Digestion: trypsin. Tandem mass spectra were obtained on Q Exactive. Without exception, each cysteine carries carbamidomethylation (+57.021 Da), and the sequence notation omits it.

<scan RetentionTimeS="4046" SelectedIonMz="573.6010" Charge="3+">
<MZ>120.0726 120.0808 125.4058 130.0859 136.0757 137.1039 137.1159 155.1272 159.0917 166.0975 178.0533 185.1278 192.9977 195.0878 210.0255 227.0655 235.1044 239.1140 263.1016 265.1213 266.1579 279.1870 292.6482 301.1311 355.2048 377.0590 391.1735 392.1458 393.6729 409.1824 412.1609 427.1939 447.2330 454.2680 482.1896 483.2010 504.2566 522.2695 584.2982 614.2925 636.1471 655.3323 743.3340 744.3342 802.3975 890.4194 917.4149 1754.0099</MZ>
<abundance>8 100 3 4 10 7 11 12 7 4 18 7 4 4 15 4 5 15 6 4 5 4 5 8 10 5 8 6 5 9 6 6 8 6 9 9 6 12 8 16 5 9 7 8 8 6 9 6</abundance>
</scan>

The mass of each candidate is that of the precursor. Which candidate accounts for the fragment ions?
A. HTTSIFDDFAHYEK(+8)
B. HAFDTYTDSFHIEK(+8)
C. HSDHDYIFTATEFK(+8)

The answer is A. Matched ions (b and y): 8 for A, 1 for B and 1 for C.

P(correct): 0.99
Fragment ions:
m/z 120.0808: Imm-F
m/z 239.1140: b2
m/z 522.2695: b5-H2O
m/z 155.1272: y1
m/z 137.1159: y1-H2O
m/z 136.0757: Imm-Y
m/z 655.3323: y5
m/z 409.1824: b4-H2O
m/z 301.1311: internal HY
m/z 584.2982: y4
m/z 447.2330: y3
m/z 802.3975: y6
m/z 427.1939: b4
m/z 263.1016: internal FD
m/z 266.1579: y2-H2O
m/z 292.6482: y4++